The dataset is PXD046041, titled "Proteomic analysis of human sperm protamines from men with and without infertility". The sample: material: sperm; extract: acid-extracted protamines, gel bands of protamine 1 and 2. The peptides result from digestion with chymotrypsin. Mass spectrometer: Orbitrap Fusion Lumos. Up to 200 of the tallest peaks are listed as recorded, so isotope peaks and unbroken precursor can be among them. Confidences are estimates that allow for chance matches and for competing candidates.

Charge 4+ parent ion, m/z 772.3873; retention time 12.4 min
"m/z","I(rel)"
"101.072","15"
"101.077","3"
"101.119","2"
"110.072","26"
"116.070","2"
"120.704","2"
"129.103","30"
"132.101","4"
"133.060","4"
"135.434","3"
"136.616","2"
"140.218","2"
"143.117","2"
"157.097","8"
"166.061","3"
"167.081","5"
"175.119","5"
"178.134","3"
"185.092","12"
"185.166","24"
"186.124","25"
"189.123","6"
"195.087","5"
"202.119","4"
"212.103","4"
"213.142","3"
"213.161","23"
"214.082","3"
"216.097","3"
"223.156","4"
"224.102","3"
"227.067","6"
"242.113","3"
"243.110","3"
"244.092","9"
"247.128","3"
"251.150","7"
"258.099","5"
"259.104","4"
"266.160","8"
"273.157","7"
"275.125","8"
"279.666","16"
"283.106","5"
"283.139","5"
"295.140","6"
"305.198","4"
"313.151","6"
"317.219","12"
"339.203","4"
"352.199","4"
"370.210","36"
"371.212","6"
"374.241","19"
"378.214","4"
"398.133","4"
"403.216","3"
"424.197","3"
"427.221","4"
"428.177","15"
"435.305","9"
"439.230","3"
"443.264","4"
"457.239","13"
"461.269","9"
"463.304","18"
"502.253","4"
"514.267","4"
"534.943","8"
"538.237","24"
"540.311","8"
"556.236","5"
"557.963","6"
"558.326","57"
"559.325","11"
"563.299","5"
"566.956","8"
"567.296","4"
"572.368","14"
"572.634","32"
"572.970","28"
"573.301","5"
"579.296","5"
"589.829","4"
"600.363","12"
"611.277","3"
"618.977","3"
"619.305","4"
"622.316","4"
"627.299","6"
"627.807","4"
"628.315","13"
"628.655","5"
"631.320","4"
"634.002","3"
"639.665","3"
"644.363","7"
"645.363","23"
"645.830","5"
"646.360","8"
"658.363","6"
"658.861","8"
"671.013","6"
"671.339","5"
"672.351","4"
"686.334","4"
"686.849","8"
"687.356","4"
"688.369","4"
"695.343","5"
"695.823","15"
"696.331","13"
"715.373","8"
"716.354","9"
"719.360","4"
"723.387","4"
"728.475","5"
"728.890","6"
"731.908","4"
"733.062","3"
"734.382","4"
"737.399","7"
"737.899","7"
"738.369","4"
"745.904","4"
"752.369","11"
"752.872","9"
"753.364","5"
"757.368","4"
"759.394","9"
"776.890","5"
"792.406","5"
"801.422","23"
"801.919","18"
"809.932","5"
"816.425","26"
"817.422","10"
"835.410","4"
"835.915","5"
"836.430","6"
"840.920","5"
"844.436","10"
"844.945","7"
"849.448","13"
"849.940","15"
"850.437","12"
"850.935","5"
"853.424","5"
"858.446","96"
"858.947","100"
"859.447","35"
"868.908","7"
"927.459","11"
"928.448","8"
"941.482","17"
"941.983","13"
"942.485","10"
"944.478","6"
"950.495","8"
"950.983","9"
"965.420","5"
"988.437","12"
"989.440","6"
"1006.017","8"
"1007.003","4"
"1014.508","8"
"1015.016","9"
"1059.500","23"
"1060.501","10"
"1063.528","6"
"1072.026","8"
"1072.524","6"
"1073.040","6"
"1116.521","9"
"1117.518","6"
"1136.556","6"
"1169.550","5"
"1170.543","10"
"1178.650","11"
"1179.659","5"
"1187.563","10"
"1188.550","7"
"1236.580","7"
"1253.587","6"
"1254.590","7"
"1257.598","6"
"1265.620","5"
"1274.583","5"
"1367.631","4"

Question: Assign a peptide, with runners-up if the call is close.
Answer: IVIHHKGGQAHHGTQNPSQDQGNSPSGKGL
Reliability: 0.99

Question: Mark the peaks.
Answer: 132.101 y1, 189.123 y2, 317.219 y3, 374.241 y4, 461.269 y5, 558.326 y6, 279.666 y6(2+), 645.363 y7, 759.394 y8, 816.425 y9, 944.478 y10, 1059.500 y11, 1187.563 y12, 1274.583 y13, 686.334 y14(2+), 213.161 b2, 463.304 b4, 600.363 b5, 1178.650 b11, 589.829 b11(2+), 658.363 b12(2+), 737.399 b14(2+), 801.422 b15(2+), 858.446 b16(2+), 572.634 b16(3+), 950.495 b18(2+), 634.002 b18(3+), 1014.508 b19(2+), 1072.026 b20(2+), 443.264 y5-18, 540.311 y6-18, 927.459 y10-17, 1169.550 y12-18, 1170.543 y12-17, 728.890 b14-17(2+), 792.406 b15-18(2+), 849.448 b16-18(2+), 849.940 b16-17(2+), 941.482 b18-18(2+), 1006.017 b19-17(2+), 1063.528 b20-17(2+), 185.166 a2, 435.305 a4, 572.368 a5, 157.097 int PS-28, 167.081 int PS-18, 185.092 int PS, 186.124 int KG, 195.087 int HG, 212.103 int NP, 216.097 int SQ, 223.156 int IH-28, 224.102 int PSG-18, 242.113 int PSG, 243.110 int QN, 244.092 int QD, 251.150 int IH, 259.104 int GNS, 266.160 int HK, 273.157 int SGK, 275.125 int HH, 295.140 int PSQ-18, 313.151 int PSQ, 370.210 int PSGK, 424.197 int HGTQ, 428.177 int PSQD, 556.236 int PSQDQ, 101.072 imm. Q, 110.072 imm. H, 371.212 int PSGK 13C, 559.325 y6 13C, 572.970 b16(3+) 13C, 573.301 b16(3+) 13C2, 658.861 b12(2+) 13C, 737.899 b14(2+) 13C, 801.919 b15(2+) 13C, 817.422 y9 13C, 850.437 b16-17(2+) 13C, 850.935 b16-17(2+) 13C2, 858.947 b16(2+) 13C, 859.447 b16(2+) 13C2, 941.983 b18-18(2+) 13C, 942.485 b18-18(2+) 13C2, 1015.016 b19(2+) 13C, 1060.501 y11 13C, 1072.524 b20(2+) 13C, 1179.659 b11 13C

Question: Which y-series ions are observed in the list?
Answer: y1, y2, y3, y4, y5, y6, y7, y8, y9, y10, y11, y12, y13 and y14.